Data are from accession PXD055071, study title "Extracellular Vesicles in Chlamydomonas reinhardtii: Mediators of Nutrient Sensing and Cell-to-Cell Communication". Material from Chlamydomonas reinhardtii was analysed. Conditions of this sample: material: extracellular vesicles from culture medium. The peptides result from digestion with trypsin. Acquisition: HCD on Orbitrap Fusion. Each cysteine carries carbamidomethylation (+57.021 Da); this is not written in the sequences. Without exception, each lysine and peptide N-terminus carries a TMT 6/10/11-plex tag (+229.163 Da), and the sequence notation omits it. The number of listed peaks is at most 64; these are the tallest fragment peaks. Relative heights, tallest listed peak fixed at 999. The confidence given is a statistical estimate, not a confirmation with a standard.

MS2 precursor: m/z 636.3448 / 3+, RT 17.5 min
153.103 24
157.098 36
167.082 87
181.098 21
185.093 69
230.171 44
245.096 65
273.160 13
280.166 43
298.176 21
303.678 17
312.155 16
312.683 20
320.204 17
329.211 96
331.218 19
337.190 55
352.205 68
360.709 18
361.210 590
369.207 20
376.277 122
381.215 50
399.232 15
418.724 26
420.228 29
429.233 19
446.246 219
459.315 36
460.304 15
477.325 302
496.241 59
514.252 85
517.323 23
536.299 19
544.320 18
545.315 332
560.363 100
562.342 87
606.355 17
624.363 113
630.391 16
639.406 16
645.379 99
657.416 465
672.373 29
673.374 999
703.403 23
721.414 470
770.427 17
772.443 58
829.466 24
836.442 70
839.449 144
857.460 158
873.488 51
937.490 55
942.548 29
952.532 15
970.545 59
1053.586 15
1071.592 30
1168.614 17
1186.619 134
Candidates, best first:
- TDVQPSLTDPM[Oxidation]TK - secure
Molecular formula: C76[13C]8H141N17[15N]2O28S
Calculated monoisotopic mass: 1906.0123 Da
Precursor mass error: +0.1 ppm
Bonds covered: 12 of 12
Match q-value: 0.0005
Source protein: Hydroxyproline-rich cell wall protein (CHLRE_16g693600v5, A0A2K3CSD7)
Location: 54-66
Organism: Chlamydomonas reinhardtii
Observed mass: 1906.013 Da
Fragment ions:
153.103 24 n/a
157.098 36 internal PS-CO
167.082 87 internal PS-H2O
181.098 21 n/a
185.093 69 internal PS
230.171 44 intact tag
245.096 65 internal PM[Oxidation]
273.160 13 n/a
280.166 43 internal PSL-H2O
298.176 21 internal PSL
303.678 17 y3-H2O 2+
312.155 16 n/a
312.683 20 y3 2+
320.204 17 n/a
329.211 96 y4-CH4SO 2+
331.218 19 b1
337.190 55 n/a
352.205 68 y4-H2O 2+
360.709 18 n/a
361.210 590 y4 2+
369.207 20 n/a
376.277 122 y1
381.215 50 n/a
399.232 15 n/a
418.724 26 y5 2+
420.228 29 n/a
429.233 19 n/a
446.246 219 b2
459.315 36 y2-H2O
460.304 15 n/a
477.325 302 y2
496.241 59 n/a
514.252 85 internal PSLTD
517.323 23 a3
536.299 19 n/a
544.320 18 n/a
545.315 332 b3
560.363 100 y3-CH4SO
562.342 87 n/a
606.355 17 y3-H2O
624.363 113 y3
630.391 16 n/a
639.406 16 n/a
645.379 99 a4
657.416 465 y4-CH4SO
672.373 29 n/a
673.374 999 b4
703.403 23 y4-H2O
721.414 470 y4
770.427 17 b5
772.443 58 y5-CH4SO
829.466 24 a6
836.442 70 y5
839.449 144 b6-H2O
857.460 158 b6
873.488 51 y6-CH4SO
937.490 55 y6
942.548 29 a7
952.532 15 b7-H2O
970.545 59 b7
1053.586 15 b8-H2O
1071.592 30 b8
1168.614 17 b9-H2O
1186.619 134 b9